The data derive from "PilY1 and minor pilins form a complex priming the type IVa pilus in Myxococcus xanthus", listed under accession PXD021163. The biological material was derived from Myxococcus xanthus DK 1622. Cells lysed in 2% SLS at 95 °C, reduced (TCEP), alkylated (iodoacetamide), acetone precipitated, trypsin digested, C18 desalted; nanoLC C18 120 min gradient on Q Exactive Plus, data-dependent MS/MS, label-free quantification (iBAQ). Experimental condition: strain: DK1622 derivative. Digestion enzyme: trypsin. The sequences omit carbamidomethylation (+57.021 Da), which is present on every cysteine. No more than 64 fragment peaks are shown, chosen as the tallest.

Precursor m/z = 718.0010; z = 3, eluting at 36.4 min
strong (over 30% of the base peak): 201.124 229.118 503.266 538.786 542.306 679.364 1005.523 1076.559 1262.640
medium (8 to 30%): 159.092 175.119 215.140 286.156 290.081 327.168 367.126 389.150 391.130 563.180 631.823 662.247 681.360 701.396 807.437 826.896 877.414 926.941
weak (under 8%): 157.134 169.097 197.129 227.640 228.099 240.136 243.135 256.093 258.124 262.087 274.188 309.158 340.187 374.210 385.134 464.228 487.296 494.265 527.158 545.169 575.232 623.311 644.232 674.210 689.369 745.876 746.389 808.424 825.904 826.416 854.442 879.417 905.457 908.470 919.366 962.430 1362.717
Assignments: 175.119 (y1) | 542.306 (y5) | 679.364 (y6) | 340.187 (y6^2) | 908.470 (y8) | 1005.523 (y9) | 503.266 (y9^2) | 1076.559 (y10) | 538.786 (y10^2) | 1262.640 (y11) | 631.823 (y11^2) | 681.360 (y12^2) | 745.876 (y13^2) | 229.118 (b2) | 662.247 (b6) | 494.265 (y9-H2O^2) | 623.311 (y11-NH3^2) | 644.232 (b6-H2O) | 201.124 (a2) | 169.097 (int AP) | 258.124 (int WA) | 262.087 (int TC) | 286.156 (int VW) | 290.081 (int CE) | 309.158 (int PTQ-H2O) | 327.168 (int PTQ) | 389.150 (int CEV) | 391.130 (int TCE) | 464.228 (int PTQH) | 575.232 (int CEVW) | 159.092 (imm. W)
Interpretation: VEN[Deamidated]GTCEVWAPTQHPQAAR
Confidence: 95%
Close rivals: -
Modifications: deamidation on N3
Calculated mass: 2150.9804 Da
Matched intensity: 77%
Measured neutral mass: 2150.981 Da